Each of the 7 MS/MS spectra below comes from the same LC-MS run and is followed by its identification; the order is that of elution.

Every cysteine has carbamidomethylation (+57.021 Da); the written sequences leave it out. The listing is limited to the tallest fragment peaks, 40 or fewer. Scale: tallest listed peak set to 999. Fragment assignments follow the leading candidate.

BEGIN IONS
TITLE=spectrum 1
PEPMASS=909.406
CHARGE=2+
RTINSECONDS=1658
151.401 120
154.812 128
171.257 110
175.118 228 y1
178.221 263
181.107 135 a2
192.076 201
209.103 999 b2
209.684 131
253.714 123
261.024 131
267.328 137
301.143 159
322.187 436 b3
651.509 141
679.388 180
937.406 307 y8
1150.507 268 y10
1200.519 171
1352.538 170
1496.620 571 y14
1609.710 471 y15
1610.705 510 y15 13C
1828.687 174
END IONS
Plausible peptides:
  AHLGSSDNVATMSNEER, fairly confident

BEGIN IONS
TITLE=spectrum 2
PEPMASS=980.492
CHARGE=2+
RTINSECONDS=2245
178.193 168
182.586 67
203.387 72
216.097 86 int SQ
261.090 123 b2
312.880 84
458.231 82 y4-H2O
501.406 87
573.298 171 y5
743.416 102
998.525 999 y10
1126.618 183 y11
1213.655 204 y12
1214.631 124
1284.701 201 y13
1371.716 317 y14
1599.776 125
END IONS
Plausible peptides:
  MESQLSASKPTGGLPETAR, fairly confident

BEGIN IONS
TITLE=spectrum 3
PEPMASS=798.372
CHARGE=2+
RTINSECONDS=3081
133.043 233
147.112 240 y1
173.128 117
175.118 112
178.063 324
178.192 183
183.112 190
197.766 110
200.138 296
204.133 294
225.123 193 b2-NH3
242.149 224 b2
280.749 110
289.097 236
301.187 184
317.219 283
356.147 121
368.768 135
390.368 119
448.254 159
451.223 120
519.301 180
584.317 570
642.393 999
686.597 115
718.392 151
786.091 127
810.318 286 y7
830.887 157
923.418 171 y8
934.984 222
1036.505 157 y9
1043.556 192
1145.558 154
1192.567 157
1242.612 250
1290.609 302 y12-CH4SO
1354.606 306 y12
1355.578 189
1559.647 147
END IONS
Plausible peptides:
  LQGNM[Oxidation]LLNSSMEDK, fairly confident

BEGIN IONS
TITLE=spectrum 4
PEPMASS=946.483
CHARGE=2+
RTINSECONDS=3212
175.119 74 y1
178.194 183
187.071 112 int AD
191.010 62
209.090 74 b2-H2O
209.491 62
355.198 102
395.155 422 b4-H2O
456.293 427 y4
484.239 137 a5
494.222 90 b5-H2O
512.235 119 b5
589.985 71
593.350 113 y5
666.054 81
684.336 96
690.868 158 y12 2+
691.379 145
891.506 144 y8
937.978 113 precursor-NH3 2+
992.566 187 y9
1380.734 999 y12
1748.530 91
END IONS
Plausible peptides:
  EPADVPYQTGQLHPAIR, fairly confident

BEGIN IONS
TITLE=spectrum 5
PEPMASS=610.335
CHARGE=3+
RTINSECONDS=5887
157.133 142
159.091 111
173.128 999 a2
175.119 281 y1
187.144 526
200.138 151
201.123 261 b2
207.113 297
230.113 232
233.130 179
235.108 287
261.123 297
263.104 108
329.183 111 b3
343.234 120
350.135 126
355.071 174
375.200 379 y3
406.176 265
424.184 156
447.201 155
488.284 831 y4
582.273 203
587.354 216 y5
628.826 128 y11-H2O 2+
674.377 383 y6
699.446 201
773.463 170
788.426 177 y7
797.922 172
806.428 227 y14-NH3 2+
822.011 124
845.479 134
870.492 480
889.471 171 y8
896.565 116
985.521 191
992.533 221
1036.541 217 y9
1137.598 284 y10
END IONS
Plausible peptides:
  SLQILHTFTNSVIAER, confident

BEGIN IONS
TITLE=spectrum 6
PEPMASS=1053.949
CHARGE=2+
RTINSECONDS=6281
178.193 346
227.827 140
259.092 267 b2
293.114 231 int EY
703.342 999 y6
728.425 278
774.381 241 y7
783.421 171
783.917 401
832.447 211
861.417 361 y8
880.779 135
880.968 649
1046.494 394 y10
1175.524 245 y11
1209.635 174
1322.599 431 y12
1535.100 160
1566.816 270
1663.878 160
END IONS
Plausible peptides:
  EEYESFFEGQSAPWDSAK, fairly confident

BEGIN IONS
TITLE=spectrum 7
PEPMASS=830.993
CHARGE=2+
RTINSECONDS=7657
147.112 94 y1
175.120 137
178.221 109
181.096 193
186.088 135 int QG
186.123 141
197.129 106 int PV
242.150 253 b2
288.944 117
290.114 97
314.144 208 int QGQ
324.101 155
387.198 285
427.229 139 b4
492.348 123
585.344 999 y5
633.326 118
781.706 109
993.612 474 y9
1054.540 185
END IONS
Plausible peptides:
  LQGQQLPVVLPPIMK, fairly confident

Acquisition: The sample originates from Homo sapiens. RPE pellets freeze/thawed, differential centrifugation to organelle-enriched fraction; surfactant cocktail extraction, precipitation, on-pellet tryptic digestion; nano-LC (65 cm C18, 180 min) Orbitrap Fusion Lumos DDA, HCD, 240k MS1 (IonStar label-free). Conditions of this sample: material: retinal pigment epithelium, organelle-enriched fraction; clinical group: no AMD (Minnesota Grading System stage 1). Protease: trypsin. Instrument for these spectra: Orbitrap Fusion Lumos.